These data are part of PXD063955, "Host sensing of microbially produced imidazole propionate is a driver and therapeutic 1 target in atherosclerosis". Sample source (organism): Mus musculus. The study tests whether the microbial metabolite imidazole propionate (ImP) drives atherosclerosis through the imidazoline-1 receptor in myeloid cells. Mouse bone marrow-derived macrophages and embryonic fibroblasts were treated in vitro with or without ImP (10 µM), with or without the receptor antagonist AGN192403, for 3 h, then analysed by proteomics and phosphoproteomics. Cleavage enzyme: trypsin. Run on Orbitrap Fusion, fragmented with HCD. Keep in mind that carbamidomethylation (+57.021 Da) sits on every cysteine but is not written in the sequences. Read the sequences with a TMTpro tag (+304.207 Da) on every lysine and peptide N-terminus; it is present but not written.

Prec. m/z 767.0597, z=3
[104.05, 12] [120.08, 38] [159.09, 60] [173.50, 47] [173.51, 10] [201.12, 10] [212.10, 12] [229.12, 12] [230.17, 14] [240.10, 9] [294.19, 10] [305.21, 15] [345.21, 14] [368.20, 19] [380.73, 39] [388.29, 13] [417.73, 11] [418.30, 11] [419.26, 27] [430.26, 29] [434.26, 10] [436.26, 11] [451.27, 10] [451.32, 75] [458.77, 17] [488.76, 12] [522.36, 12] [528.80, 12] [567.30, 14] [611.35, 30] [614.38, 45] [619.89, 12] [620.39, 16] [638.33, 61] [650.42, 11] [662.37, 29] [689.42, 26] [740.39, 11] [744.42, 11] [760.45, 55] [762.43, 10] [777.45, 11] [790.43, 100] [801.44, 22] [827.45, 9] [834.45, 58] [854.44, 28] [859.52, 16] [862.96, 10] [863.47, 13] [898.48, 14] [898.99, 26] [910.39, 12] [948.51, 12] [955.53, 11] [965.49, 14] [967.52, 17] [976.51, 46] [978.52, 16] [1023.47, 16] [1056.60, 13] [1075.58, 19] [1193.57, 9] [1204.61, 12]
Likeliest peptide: NPVEGFSAGLIDDNDLYR
Confidence: strong
Protein match: Ubiquitin-conjugating enzyme E2 G1 (Ube2g1, P62254); Protein positions: 20-37; Species: Mus musculus; Order not shown by the fragments: P2-E4, S7-A8, G9-L10, D12-D15, L16-R18
Fragment assignments:
120.08  Imm-F
419.26  b1
801.44  b5
1023.47  y8
305.21  intact tag
910.39  y7
948.51  b6
744.42  b4
451.27  y3
1193.57  y10
Apparently also in the isolation window: ELDQWVEQLNECK, 3+, precursor 767.07. Ions: y1 451.32, y2 611.35, b3 662.37, y3 740.39, b4 790.43, y4 854.44, y5 967.52, b5 976.51, b6 1075.58, b7 1204.61